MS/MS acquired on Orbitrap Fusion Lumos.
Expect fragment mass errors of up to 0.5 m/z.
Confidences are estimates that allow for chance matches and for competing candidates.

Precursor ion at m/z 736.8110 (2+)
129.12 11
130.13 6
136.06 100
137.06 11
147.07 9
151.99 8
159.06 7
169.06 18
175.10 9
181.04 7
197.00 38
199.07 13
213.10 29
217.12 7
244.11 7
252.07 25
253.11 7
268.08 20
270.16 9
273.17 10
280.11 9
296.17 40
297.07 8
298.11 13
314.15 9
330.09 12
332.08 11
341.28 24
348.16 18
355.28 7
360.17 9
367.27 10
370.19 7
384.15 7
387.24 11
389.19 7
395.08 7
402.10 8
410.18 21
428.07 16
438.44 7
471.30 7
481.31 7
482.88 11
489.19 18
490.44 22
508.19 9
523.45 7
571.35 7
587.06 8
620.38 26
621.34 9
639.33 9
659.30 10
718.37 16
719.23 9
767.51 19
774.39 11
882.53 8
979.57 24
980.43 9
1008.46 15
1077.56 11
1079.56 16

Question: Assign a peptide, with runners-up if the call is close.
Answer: ES[Phospho]VPDFPLS[Phospho]PPK
Conf.: 99%
Other possibilities: none close

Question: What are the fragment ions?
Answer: y6-H3PO4 at 620.38; y9-H3PO4 at 979.57; y3 at 341.28; y4-H3PO4 at 410.18; y7-H3PO4 at 767.51; y6 at 718.37; b3-H3PO4 at 298.11; b2-H3PO4 at 199.07; y9 at 1077.56; y1-H2O at 129.12; y6 13C at 719.23; y1 at 147.07; y4 at 508.19; y8-H3PO4 at 882.53; y5-H3PO4 at 523.45; y7-H3PO4++ at 384.15; y2 at 244.11; b4-H3PO4 at 395.08